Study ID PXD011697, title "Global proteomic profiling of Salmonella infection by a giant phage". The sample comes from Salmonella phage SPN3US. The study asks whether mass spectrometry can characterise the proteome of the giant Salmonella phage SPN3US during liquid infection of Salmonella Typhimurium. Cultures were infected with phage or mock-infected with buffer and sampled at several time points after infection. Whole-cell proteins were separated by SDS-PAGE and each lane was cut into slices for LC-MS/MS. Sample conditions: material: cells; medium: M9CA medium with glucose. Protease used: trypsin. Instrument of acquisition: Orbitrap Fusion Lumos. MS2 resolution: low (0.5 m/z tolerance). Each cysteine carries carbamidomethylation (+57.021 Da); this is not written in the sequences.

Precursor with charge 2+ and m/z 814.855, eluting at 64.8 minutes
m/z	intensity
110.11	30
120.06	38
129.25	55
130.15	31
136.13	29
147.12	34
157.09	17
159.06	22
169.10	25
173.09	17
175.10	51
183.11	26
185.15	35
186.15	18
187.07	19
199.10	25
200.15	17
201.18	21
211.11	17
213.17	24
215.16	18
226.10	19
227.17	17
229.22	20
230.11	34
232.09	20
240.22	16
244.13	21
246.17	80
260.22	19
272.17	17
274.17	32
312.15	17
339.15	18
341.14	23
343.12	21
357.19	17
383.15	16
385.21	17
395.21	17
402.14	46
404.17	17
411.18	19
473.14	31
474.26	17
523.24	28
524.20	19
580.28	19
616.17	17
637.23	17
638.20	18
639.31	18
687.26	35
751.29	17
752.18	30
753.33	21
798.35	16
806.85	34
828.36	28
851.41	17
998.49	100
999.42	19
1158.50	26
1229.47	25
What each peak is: [(175.10, "y1 +R"), (232.09, "y2 +G"), (395.21, "y3 +Y"), (523.24, "y4 +Q"), (638.20, "y5 +D"), (751.29, "y6 +L"), (230.11, "b2 +ND"), (157.09, "y1-H2O"), (215.16, "y2-NH3"), (213.17, "b2-NH3"), (136.13, "imm Y"), (159.06, "imm W")]
Best candidate: NDTDWM(ox)VLDQYGR, probability 0.90
PTMs: oxidation on M6
Formula: C69H101N19O25S
Theoretical neutral mass: 1627.6937 Da
Intensity explained: 18%
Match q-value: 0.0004
Protein: Uncharacterized protein (SPN3US_0069, G5DEG2)
Position in protein: 12-24
Order taken from the database: N1-D2, T3-V7